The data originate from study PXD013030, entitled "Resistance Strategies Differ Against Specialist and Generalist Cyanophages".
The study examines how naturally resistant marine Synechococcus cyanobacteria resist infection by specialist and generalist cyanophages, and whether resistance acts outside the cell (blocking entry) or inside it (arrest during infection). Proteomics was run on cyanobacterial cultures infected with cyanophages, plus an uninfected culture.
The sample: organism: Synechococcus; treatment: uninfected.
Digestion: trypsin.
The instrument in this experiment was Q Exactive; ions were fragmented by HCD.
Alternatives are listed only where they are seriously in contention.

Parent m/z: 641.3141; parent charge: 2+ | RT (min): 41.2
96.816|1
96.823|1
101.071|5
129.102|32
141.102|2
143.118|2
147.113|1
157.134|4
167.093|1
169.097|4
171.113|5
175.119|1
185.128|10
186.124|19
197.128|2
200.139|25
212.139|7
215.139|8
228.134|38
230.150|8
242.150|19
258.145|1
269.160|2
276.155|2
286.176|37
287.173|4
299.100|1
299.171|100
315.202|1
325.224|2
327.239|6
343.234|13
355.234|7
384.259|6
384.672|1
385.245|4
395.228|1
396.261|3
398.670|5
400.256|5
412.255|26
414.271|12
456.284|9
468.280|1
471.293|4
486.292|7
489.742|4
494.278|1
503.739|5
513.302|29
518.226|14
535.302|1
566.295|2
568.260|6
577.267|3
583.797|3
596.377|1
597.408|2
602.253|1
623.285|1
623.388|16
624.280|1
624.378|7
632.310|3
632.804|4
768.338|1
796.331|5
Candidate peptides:
* DRDSQH(cam)PIEK, 0.40
Precursor neutral mass: 1280.614 Da
Peak annotations:
- 147.113: y1 +K
- 276.155: y2 +E
- 486.292: y4 +PI
- 583.797: y9++
- 602.253: b5
- 796.331: b6 +H(cam)
- 398.670: b6++
- 503.739: b8++ +PI
- 568.260: b9++ +E
- 129.102: y1-H2O
- 258.145: y2-H2O
- 468.280: y4-H2O
- 768.338: a6
- 632.310: precursor-H2O++
- 632.804: precursor-NH3++
- 101.071: immonium Q